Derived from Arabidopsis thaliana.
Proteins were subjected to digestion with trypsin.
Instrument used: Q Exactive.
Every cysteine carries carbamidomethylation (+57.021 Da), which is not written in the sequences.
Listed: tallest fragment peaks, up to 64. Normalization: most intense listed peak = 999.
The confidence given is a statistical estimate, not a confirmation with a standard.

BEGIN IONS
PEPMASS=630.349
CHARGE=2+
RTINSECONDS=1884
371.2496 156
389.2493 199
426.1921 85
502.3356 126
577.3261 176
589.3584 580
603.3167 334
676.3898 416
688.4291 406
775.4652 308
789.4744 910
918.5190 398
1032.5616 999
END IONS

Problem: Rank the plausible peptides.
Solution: LNNETVSIELK
Confidence: 99%
Other possibilities: nothing close

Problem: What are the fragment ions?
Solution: 1032.5616 = y9 | 789.4744 = y7 | 589.3584 = y5 | 688.4291 = y6 | 918.5190 = y8

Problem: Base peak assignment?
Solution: The peak at m/z 1032.5616 belongs to y9, i.e. the last 9 residues (NETVSIELK), charge 1+.